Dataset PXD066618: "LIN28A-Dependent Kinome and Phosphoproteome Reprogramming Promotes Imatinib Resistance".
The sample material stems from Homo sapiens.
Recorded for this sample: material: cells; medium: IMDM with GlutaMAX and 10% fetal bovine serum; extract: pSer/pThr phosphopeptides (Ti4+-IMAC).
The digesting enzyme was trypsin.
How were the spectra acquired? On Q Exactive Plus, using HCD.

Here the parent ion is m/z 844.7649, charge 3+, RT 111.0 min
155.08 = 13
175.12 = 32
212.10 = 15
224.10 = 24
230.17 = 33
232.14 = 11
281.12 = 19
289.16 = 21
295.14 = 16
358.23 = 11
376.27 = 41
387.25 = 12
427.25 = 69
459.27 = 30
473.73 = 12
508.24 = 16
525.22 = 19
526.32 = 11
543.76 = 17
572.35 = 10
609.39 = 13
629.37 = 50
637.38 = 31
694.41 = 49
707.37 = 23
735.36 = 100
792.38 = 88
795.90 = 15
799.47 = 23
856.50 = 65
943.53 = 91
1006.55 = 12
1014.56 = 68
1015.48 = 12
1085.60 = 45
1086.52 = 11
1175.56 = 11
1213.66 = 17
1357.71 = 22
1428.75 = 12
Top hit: (tmt)-GAS(ph)PLGPGSAAGSGAAASGGLGLGLGGR
Estimated confidence: 99%
Molecular formula: C100[13C]4H176N32[15N]O38P
Monoisotopic mass: 2531.2696 Da
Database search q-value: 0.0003
Organism: Homo sapiens
Measured neutral mass: 2531.273 Da
Annotation:
* 155.08 = internal-GP
* 175.12 = y1
* 212.10 = internal-GPG
* 230.17 = cleaved tag
* 232.14 = y2
* 289.16 = y3
* 358.23 = b2
* 427.25 = b3-H3PO4
* 459.27 = y5
* 525.22 = b3
* 572.35 = y6
* 629.37 = y7
* 637.38 = b5-H3PO4
* 694.41 = b6-H3PO4
* 707.37 = a5
* 735.36 = b5
* 792.38 = b6
* 799.47 = y9
* 856.50 = y10
* 943.53 = y11
* 1006.55 = b10-H3PO4
* 1014.56 = y12
* 1015.48 = b9-H2O
* 1085.60 = y13
* 1086.52 = b10-H2O
* 1175.56 = b11
* 1213.66 = y15
* 1357.71 = y17
* 1428.75 = y18